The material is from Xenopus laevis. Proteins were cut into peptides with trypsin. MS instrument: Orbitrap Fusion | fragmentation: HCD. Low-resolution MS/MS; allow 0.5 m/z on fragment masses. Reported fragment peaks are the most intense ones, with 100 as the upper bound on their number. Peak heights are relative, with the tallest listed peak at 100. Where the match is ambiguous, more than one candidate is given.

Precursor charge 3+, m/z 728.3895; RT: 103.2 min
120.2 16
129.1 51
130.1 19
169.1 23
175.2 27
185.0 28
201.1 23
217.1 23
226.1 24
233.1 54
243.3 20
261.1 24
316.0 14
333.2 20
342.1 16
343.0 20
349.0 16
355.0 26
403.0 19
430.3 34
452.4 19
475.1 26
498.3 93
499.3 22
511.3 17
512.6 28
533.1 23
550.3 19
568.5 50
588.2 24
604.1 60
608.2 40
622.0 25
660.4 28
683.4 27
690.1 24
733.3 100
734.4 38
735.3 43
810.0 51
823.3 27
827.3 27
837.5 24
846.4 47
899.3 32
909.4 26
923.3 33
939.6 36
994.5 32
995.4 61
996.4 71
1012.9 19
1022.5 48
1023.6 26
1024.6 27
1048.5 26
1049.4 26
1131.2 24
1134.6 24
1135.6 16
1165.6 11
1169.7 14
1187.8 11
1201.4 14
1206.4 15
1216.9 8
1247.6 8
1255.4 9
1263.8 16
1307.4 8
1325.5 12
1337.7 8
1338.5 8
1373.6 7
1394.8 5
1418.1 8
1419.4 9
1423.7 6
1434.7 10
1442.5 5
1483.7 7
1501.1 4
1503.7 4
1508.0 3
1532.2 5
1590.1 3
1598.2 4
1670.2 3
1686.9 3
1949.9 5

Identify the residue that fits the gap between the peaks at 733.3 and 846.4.
A gap of 113.1 fits leucine or isoleucine (L/I), residue mass 113.1.

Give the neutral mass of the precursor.
It comes to 2182.147 Da, via (m/z − 1.00728) × 3.

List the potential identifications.
- VLNMKPPEILAMIEEAAGTR [99%]

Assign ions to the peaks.
y1 175.2 | y3 333.2 | y5 475.1 | y7 733.3 | y8 846.4 | y10 1048.5 | b6 683.4 | b6++ 342.1 | b8 909.4 | b9 1022.5 | b10++ 568.5 | b12 1337.7 | y3-NH3 316.0 | y14-NH3 1483.7 | b12-H2O++ 660.4 | a2 185.0 | y6 or b11++ 604.1 | y7 isotope 734.4 | b9 isotope 1023.6 | b12 isotope 1338.5

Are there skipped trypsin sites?
No.

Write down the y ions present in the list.
y1, y3, y5, y7, y8 and y10.

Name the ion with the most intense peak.
m/z 733.3 = y7; the last 7 residues (EEAAGTR), charge 1+.

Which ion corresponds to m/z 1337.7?
m/z 1337.7 is due to b12, that is, the first 12 residues (VLNMKPPEILAM), charge 1+.